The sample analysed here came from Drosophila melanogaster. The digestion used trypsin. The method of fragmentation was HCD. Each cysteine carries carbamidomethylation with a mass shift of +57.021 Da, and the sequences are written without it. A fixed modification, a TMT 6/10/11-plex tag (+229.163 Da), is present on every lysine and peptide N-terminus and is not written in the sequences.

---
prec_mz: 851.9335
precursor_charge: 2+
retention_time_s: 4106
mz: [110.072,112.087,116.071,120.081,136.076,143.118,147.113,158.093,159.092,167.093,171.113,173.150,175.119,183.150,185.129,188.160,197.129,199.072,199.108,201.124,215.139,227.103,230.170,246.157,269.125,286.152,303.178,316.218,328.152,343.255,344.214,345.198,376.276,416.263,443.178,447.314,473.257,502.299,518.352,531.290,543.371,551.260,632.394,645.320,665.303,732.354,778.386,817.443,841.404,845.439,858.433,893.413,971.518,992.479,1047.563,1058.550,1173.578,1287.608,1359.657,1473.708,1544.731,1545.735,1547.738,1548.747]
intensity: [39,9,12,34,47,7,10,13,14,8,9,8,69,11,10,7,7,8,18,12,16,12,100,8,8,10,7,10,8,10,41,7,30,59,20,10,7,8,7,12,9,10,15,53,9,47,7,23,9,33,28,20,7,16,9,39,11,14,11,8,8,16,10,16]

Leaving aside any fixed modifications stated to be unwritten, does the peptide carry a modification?
Modifications to report: none.

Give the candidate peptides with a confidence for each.
NWDSLPTEDLQR, probability 0.99

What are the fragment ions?
mz,ion
112.09,immonium R-NH3
158.09,y1-NH3
159.09,immonium W
171.11,internal PT-CO
175.12,y1
199.11,internal PT
201.12,internal SL
230.17,cleaved tag
286.15,y2-NH3
303.18,y2
316.22,a1
328.15,internal PTE
344.21,b1
416.26,y3
443.18,internal PTED
502.30,a2
531.29,y4
645.32,b3
732.35,b4
817.44,a5
841.40,y7-NH3
845.44,b5
858.43,y7
971.52,y8
1058.55,y9
1173.58,y10
1287.61,b9
1359.66,y11

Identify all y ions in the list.
y1, y2, y3, y4, y7, y8, y9, y10 and y11.

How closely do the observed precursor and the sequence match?
0.0 ppm, based on a calculated m/z of 851.9335.